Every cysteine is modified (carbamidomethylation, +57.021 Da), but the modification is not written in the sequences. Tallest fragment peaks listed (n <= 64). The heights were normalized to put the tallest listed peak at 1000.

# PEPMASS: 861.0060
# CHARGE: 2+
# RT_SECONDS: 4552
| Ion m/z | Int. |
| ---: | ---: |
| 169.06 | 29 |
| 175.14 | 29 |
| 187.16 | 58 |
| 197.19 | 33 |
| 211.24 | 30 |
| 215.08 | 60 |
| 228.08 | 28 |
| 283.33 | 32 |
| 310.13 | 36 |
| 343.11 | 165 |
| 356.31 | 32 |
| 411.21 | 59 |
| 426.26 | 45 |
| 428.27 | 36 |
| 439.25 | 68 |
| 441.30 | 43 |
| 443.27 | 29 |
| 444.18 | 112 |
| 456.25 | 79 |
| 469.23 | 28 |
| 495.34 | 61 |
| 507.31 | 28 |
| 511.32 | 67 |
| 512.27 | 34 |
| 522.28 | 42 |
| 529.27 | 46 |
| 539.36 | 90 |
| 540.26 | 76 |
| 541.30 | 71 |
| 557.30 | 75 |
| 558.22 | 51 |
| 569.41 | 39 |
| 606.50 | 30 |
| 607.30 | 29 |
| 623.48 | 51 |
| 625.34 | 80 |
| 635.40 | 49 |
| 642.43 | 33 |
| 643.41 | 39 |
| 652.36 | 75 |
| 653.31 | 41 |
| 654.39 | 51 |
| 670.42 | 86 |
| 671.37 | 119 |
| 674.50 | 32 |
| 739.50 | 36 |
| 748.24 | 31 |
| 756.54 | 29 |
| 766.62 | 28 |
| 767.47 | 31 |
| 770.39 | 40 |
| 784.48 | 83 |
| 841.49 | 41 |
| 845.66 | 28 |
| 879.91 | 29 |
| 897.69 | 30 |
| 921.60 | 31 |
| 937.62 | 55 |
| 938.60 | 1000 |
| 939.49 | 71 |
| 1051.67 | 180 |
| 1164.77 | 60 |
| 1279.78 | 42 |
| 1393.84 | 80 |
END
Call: ITLNDLIPAFQNLLK[Label:13C(6)15N(2)]
How sure: 99%
Mods: a heavy SILAC label on K15 | Chemical formula: C74[13C]6H133N17[15N]2O22 | Monoisotopic mass: 1720.0015 Da | Error: -2.3 ppm | Intensity explained: 52% | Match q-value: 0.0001 | Organism: Homo sapiens | Neutral mass: 1719.997 Da
Ion assignments: {"a2": 187.16, "b2-H2O": 197.19, "b2": 215.08, "y4": 495.34, "a5": 529.27, "b5-H2O": 539.36, "b5": 557.30, "y5-NH3": 606.50, "y5": 623.48, "a6": 642.43, "b6-H2O": 652.36, "b6": 670.42, "y6": 770.39, "y7": 841.49, "y8-NH3": 921.60, "y8": 938.60, "y8 isotope": 939.49, "y9": 1051.67, "y10": 1164.77, "y11": 1279.78, "y12": 1393.84}

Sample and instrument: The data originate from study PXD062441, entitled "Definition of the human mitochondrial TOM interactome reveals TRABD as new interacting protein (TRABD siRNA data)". Source organism: Homo sapiens. The digest was prepared with trypsin. Spectra were acquired by HCD fragmentation; the instrument was Orbitrap Ascend. Fragment masses are of low resolution, good to about 0.5 m/z.